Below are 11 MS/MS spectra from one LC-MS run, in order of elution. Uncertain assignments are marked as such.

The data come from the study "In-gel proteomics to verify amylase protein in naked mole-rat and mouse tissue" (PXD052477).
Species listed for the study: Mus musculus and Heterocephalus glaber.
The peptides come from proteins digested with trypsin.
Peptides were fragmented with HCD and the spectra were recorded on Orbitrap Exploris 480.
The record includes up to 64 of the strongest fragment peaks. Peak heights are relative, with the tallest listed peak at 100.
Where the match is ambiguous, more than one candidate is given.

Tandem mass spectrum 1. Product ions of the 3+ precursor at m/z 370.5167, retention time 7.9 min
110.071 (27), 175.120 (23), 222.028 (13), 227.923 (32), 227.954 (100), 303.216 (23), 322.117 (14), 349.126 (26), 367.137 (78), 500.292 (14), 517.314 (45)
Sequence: HDNPEDVKR, probability 85%
Modified residues: none | Chemical formula: C45H72N16O17 | Share of listed intensity explained: 59% | Protein's organism: Heterocephalus glaber | Order not shown by the fragments: H1-N3, P4-E5, D6-V7
Ions assigned: 175.120 -> y1, 303.216 -> y2, 517.314 -> y4, 367.137 -> b3, 500.292 -> y4-NH3, 349.126 -> b3-H2O, 110.071 -> imm(H)

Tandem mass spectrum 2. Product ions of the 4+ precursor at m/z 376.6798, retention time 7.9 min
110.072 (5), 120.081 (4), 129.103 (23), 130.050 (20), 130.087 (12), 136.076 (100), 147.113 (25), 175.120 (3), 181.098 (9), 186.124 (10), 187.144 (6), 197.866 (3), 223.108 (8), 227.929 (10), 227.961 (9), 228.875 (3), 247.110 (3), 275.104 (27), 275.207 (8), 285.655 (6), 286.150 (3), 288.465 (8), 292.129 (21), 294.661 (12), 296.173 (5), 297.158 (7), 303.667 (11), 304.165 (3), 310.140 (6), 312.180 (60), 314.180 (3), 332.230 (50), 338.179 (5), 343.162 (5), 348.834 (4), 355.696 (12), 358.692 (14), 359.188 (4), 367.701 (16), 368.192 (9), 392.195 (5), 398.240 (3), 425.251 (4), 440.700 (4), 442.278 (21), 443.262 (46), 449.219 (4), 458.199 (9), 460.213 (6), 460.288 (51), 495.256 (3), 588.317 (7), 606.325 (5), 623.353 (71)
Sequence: no reliable match

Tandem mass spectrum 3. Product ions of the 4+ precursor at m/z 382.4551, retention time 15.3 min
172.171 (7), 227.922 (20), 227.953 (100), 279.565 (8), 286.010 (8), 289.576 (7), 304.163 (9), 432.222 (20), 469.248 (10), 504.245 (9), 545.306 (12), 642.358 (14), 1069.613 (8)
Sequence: LQDRDKEPLQER, probability 90%
Modified residues: none | Chemical formula: C63H107N21O23 | Share of listed intensity explained: 24% | Order not shown by the fragments: L1-E7, E11-R12
Ions assigned: 304.163 -> y2, 432.222 -> y3, 545.306 -> y4, 642.358 -> y5

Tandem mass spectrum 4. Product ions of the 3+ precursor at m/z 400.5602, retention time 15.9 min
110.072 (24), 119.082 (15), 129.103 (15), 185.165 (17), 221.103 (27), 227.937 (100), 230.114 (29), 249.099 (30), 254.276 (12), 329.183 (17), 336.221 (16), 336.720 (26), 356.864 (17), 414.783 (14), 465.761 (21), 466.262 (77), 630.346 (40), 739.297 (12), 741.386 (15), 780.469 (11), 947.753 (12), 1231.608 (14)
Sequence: TQVLQPEEKK, probability 85%
Modified residues: none | Chemical formula: C52H90N14O18 | Share of listed intensity explained: 21% | Order not shown by the fragments: T1-Q2, L4-Q5, P6-K10
Ions assigned: 630.346 -> y5, 230.114 -> b2, 329.183 -> b3, 129.103 -> y1-H2O, 741.386 -> y6-NH3

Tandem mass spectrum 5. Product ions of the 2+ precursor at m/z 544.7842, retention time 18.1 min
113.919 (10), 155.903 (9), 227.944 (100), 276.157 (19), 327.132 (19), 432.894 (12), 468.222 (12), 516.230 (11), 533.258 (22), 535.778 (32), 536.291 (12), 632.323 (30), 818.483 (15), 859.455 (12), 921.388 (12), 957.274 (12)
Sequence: QTNLVQEEK, probability 95%
Modified residues: none | Chemical formula: C45H77N13O18 | Share of listed intensity explained: 43% | Order not shown by the fragments: Q1-T2, N3-L4, Q6-E7, E8-K9
Ions assigned: 276.157 -> y2, 533.258 -> y4, 632.323 -> y5, 859.455 -> y7, 516.230 -> y4-NH3, 327.132 -> b3-NH3, 535.778 -> precursor-H2O 2+

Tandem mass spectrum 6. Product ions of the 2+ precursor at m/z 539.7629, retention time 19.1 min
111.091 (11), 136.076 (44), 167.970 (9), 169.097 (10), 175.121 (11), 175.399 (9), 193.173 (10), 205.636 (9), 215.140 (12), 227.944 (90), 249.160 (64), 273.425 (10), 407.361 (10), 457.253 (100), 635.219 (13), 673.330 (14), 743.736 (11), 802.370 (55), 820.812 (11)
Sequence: YIETDPANR, probability 85%
Modified residues: none | Chemical formula: C46H71N13O17 | Share of listed intensity explained: 59% | Order not shown by the fragments: Y1-I2, T4-D5, P6-N8
Ions assigned: 175.121 -> y1, 457.253 -> y4, 673.330 -> y6, 802.370 -> y7, 249.160 -> a2, 169.097 -> int(PA), 136.076 -> imm(Y)

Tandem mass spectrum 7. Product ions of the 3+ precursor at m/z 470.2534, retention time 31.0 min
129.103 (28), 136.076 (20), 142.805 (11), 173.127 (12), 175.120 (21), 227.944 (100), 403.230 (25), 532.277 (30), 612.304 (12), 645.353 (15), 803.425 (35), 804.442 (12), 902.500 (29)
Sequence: TGGYKVSALEVER, probability 99%
Modified residues: none | Chemical formula: C61H101N17O21 | Share of listed intensity explained: 50% | Order not shown by the fragments: T1-K5, S7-A8, V11-E12
Ions assigned: 175.120 -> y1, 403.230 -> y3, 532.277 -> y4, 645.353 -> y5, 803.425 -> y7, 902.500 -> y8, 136.076 -> imm(Y)

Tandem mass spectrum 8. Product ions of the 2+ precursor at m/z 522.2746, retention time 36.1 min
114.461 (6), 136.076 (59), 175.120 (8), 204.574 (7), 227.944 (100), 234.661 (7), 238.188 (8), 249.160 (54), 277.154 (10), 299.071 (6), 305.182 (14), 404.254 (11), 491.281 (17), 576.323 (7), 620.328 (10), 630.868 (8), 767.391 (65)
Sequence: YIFESVGTK, probability 95%
Modified residues: none | Chemical formula: C49H74N10O15 | Share of listed intensity explained: 60% | Order not shown by the fragments: Y1-I2, G7-K9
Ions assigned: 305.182 -> y3, 404.254 -> y4, 491.281 -> y5, 620.328 -> y6, 767.391 -> y7, 277.154 -> b2, 249.160 -> a2, 136.076 -> imm(Y)

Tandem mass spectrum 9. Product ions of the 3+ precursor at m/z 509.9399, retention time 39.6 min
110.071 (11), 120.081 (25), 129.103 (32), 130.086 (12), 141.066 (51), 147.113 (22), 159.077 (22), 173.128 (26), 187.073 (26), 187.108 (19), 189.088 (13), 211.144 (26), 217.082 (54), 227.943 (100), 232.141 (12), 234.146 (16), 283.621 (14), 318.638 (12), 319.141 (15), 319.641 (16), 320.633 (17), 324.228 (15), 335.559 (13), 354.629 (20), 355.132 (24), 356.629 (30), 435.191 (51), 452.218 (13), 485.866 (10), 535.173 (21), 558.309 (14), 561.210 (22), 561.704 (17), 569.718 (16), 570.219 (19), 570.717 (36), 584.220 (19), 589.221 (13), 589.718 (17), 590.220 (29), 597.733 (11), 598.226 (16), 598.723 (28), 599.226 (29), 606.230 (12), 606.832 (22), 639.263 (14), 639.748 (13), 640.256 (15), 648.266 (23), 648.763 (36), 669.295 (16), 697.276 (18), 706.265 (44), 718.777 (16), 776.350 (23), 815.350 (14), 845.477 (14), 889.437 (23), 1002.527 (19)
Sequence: SEVPLLLDGEKDGR, probability 90%
Modified residues: none | Chemical formula: C65H110N18O24 | Share of listed intensity explained: 13% | Protein's organism: Heterocephalus glaber | Order not shown by the fragments: S1-E2, D8-D12, G13-R14
Ions assigned: 232.141 -> y2, 776.350 -> y7, 889.437 -> y8, 1002.527 -> y9, 558.309 -> y10 2+, 606.832 -> y11 2+, 217.082 -> b2, 189.088 -> a2

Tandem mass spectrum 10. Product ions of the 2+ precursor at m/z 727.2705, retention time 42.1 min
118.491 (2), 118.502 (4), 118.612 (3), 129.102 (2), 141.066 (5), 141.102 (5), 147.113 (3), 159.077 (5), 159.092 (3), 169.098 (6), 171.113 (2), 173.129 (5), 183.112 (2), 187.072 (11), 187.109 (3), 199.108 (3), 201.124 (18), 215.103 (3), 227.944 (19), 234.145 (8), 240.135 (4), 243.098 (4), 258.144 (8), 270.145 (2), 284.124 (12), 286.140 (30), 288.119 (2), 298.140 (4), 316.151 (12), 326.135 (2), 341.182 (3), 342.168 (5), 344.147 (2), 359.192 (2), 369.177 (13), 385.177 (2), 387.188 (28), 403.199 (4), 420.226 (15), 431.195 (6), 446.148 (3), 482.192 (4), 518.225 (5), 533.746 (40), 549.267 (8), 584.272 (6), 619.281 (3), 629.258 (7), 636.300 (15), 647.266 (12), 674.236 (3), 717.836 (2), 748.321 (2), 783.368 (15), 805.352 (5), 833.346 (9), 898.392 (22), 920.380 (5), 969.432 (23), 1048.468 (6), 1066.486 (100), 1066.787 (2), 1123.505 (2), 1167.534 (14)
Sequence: not identified

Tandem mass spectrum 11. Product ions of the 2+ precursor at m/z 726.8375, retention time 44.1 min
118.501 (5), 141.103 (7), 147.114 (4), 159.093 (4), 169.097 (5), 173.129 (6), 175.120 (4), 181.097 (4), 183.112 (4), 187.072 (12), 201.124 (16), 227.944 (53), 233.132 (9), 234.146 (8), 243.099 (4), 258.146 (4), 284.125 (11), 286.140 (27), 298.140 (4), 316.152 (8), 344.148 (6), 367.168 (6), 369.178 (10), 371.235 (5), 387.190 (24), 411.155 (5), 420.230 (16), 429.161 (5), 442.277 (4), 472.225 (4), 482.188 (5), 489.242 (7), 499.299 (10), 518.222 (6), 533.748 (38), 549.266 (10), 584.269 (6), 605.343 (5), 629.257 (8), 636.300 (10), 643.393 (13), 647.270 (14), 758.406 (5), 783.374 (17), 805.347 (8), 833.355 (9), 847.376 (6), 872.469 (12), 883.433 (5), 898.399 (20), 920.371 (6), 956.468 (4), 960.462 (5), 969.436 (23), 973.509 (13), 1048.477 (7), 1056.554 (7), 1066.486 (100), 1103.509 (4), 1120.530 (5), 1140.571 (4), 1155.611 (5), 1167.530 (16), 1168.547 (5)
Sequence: unknown